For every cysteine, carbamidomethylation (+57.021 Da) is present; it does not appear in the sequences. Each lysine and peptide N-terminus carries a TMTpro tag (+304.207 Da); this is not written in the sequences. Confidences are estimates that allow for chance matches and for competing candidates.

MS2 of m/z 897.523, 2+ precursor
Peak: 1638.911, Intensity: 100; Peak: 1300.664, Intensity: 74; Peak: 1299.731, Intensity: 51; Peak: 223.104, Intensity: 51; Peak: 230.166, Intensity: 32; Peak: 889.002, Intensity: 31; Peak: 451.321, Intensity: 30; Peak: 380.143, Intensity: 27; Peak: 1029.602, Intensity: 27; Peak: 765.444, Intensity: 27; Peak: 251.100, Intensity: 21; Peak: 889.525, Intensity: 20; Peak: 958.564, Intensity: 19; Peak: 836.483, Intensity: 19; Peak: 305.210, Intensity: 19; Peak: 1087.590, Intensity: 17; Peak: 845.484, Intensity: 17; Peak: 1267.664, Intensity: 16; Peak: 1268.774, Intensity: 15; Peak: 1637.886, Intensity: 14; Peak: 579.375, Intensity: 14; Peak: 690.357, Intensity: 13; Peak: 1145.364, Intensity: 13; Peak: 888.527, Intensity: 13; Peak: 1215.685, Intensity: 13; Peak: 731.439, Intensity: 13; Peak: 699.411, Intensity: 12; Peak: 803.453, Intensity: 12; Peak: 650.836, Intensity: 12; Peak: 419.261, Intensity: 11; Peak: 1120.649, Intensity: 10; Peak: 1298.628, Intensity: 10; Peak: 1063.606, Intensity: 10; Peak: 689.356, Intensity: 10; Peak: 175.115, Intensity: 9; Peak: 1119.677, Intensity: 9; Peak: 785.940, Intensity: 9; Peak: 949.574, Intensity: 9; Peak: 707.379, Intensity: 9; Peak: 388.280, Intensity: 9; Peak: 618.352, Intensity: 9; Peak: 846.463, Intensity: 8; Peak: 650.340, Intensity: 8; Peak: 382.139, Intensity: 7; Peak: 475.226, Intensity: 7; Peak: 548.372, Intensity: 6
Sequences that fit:
1. NQALNIAWQK: 0.65
2. NQAINIAWQK: 0.30
Observed mass: 1793.031 Da
Labelled peaks (best match): 451.321 y_1 | 579.375 y_2 | 765.444 y_3 | 836.483 y_4 | 949.574 y_5 | 1063.606 y_6 | 419.261 b_1 | 618.352 b_3 | 731.439 b_4 | 845.484 b_5 | 958.564 b_6 | 1029.602 b_7 | 1215.685 b_8 | 888.527 precursor-H2O²⁺ | 889.002 precursor-NH3²⁺

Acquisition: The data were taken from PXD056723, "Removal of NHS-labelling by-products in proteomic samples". The study covers Homo sapiens and Bos taurus. Sample details: strain: Expi293; material: cell line tryptic peptides; treatment: Tris quench. Protein digestion was performed with trypsin. MS/MS on Orbitrap Ascend, fragmentation by HCD.